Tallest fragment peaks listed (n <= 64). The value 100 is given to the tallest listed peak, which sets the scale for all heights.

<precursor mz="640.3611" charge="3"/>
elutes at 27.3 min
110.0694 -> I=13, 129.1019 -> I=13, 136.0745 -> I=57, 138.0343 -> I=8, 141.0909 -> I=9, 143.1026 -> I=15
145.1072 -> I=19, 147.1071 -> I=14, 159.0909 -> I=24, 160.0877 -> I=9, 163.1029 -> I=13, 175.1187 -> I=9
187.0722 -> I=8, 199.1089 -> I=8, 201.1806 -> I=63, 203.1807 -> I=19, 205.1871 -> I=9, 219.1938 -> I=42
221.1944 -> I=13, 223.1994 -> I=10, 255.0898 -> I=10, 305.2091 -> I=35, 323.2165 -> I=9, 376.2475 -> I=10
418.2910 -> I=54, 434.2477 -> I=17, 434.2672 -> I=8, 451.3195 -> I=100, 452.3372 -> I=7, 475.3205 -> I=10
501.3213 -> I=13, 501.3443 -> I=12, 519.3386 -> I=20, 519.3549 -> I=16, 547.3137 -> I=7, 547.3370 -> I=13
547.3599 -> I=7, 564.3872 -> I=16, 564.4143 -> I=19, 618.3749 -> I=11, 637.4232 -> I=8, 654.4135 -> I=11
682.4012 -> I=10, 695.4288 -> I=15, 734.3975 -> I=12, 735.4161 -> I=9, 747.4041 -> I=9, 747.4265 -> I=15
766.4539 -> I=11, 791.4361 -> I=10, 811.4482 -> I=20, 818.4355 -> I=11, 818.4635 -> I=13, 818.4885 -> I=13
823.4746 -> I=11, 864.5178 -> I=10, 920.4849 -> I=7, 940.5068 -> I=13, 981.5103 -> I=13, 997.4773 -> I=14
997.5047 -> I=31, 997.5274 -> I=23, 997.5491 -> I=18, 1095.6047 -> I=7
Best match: [iTRAQ8plex]-LTYEEGVQMLK[iTRAQ8plex] (firm)
Formula: C72[13C]14H143N19[15N]2O25S
Theoretical neutral mass: 1918.0695 Da
Error: -4.2 ppm
Cleavages seen: 9 of 10
Measured neutral mass: 1918.061 Da
Order not fixed by the main ion series: V7-Q8
Fragment ions: imm(Y) (136.07), cleaved tag (305.21), b1 (418.29), y1 (451.32), b2-H2O (501.32), b2 (519.34), y2-NH3 (547.36), y2 (564.39), a3 (654.41), b3 (682.40), y3 (695.43), b4 (811.45), b5 (940.51), b6 (997.50)

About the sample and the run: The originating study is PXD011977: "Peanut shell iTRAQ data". Source species: Arachis hypogaea. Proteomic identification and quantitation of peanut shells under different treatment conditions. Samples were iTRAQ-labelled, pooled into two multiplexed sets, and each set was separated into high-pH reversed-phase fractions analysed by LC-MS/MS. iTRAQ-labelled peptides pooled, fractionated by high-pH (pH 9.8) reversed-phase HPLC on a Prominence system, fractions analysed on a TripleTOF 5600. The sample: run type: fraction series; material: shell; extract: high-pH reversed-phase peptide fraction; itraq channels: mixed treatment conditions. enzyme=trypsin. Run on TripleTOF 5600.